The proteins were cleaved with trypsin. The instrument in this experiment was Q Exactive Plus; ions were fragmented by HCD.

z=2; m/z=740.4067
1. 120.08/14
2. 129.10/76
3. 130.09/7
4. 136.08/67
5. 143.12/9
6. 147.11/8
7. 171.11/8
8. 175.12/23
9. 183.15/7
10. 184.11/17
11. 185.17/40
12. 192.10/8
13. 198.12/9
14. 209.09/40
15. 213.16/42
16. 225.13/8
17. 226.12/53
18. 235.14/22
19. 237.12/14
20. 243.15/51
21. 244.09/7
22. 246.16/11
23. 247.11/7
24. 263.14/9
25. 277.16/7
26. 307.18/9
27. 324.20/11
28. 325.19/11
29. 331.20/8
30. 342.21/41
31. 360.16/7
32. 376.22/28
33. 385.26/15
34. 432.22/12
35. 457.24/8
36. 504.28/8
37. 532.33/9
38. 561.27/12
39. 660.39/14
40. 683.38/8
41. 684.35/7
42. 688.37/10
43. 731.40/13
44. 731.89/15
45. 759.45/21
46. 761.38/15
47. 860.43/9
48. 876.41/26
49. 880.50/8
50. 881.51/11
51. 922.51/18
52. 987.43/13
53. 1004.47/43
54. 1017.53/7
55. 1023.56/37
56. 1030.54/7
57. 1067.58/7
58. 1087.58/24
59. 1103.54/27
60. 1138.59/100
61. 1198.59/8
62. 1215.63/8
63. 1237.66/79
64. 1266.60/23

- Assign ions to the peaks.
    120.08 immonium F
  136.08 immonium Y
  175.12 y1
  225.13 b2-H2O
  226.12 b2-NH3
  235.14 internal YV-CO
  243.15 b2
  263.14 internal YV
  324.20 b3-H2O
  325.19 b3-NH3
  342.21 b3
  385.26 y3
  457.24 b4
  532.33 y4
  660.39 y5
  683.38 y11++
  731.40 precursor-H2O++
  731.89 precursor-NH3++
  759.45 y6
  922.51 y7
  1023.56 y8
  1138.59 y9
  1237.66 y10

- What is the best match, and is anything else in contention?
  NKVDTYVQFPLR - near certain

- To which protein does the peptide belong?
  Ubiquitin carboxyl-terminal hydrolase 3 (Usp3, Q91W36), residues 422 to 433.

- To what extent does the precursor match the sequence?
  Using the theoretical m/z of 740.4014, one obtains an error of +7.2 ppm.